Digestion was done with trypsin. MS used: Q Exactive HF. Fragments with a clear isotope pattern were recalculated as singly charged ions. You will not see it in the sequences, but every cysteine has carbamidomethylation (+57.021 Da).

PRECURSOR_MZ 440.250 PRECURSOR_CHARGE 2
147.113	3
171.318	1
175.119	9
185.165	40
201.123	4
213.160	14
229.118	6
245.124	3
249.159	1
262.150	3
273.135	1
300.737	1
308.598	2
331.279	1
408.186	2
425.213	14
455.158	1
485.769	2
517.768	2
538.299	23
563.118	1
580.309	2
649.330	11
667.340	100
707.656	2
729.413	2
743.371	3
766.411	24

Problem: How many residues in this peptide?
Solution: The peptide has 7 residues.

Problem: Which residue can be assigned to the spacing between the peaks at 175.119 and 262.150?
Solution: Here the gap is 87.031, a match for serine (S) with its residue mass of 87.032.

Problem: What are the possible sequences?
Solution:
#1 IVEIYSR [99%]

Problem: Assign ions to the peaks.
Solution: 175.119 = y1; 185.165 = a2; 201.123 = internal VE-CO; 213.160 = b2; 229.118 = internal VE; 245.124 = y2-NH3; 262.150 = y2; 408.186 = y3-NH3; 425.213 = y3; 538.299 = y4; 649.330 = y5-H2O; 667.340 = y5; 766.411 = y6